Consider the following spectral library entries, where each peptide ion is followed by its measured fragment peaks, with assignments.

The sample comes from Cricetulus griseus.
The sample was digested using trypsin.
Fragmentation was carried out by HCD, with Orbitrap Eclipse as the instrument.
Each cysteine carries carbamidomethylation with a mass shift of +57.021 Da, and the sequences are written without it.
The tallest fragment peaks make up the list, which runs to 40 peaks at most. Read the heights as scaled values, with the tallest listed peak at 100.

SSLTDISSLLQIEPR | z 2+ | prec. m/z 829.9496
• 1042.586 (100) "y9"
• 272.171 (43) "y2"
• 755.443 (33) "y6"
• 955.554 (33) "y8"
• 1270.704 (29) "y11"
• 1155.672 (27) "y10"
• 642.356 (26) "y5"
• 1371.749 (23) "y12"
• 270.144 (21) "b3-H2O"
• 401.214 (20) "y3"
• 868.525 (17) "y7"
• 504.228 (16) "b5"
• 486.219 (15) "b5-H2O"
• 514.296 (14) "y4"
• 599.303 (10) "b6-H2O"
• 371.192 (9) "b4-H2O"
• 330.166 (8) "LTD internal"
• 389.204 (8) "b4"
• 617.308 (8) "b6"
• 288.156 (7) "b3"
• 468.209 (7)
• 199.181 (5)
• 201.123 (5) "SL internal"
• 589.320 (5) "a6"
• 886.444 (5) "b9-H2O"
• 417.197 (5) "SLTD internal"
• 312.157 (4) "LTD-H2O internal"
• 773.384 (4)
• 571.308 (4)
• 1024.579 (4) "y9-H2O"
• 704.354 (4) "b7"
• 273.178 (4)
• 498.256 (3)
• 175.119 (3) "y1"
• 581.290 (3)
• 175.070 (3) "b2"
• 713.057 (3)
• 788.397 (3)
• 1042.876 (3)
• 625.335 (3) "y5-NH3"
How sure: 99%

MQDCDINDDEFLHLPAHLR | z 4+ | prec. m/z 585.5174
• 593.352 (100) "y5"
• 721.333 (75)
• 215.139 (67)
• 615.347 (65)
• 187.144 (61)
• 951.422 (60)
• 856.482 (60)
• 728.424 (57)
• 650.192 (52) "b5"
• 515.294 (49)
• 788.901 (44) "y13 2+"
• 720.329 (44)
• 955.557 (40)
• 191.117 (38)
• 272.172 (37)
• 361.170 (35)
• 843.492 (34) "y7"
• 228.134 (33)
• 706.444 (32)
• 956.573 (31) "y8"
• 857.497 (31)
• 201.105 (29)
• 175.119 (29) "y1"
• 476.216 (27)
• 731.875 (27) "y12 2+"
• 502.264 (26)
• 566.366 (25)
• 950.426 (25)
• 617.351 (24)
• 174.160 (24)
• 260.106 (23) "b2"
• 213.160 (22)
• 837.438 (22)
• 674.361 (22) "y11 2+"
• 203.102 (22)
• 780.389 (21) "y13-NH3 2+"
• 478.792 (20) "y8 2+"
• 185.164 (20)
• 251.151 (19)
• 229.099 (17)
How sure: 99%

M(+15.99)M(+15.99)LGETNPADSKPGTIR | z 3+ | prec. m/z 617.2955
• 543.323 (100) "y5"
• 721.863 (84) "y14 2+"
• 521.287 (58) "y10 2+"
• 778.906 (47) "y15 2+ M+1"
• 295.077 (44) "b2"
• 778.408 (42) "y15 2+"
• 1041.564 (40) "y10"
• 873.474 (32) "y8"
• 758.450 (27) "y7"
• 628.829 (21) "y12 2+"
• 203.085 (19)
• 596.299 (19) "PADSKP internal"
• 235.108 (16)
• 809.312 (16) "b7"
• 214.054 (14)
• 595.965 (13) "precursor-CH4SO 3+"
• 284.123 (12) "PAD internal"
• 344.163 (12) "b3-CH4SO"
• 944.519 (11) "y9"
• 574.633 (11)
• 216.134 (11) "SK internal"
• 231.079 (11) "b2-CH4SO"
• 408.163 (10) "b3"
• 175.119 (9) "y1"
• 379.728 (9) "y7 2+"
• 358.179 (9)
• 578.304 (8) "y11 2+"
• 713.359 (8) "y14-NH3 2+"
• 499.246 (8) "PADSK internal"
• 693.351 (8) "y13 2+"
• 150.055 (7)
• 712.858 (7) "y14-H2O 2+"
• 589.323 (7)
• 589.960 (7)
• 769.896 (6) "y15-NH3 2+"
• 769.393 (6) "y15-H2O 2+"
• 594.227 (6) "b5"
• 988.494 (6)
• 852.428 (6)
• 611.959 (6)
How sure: 99%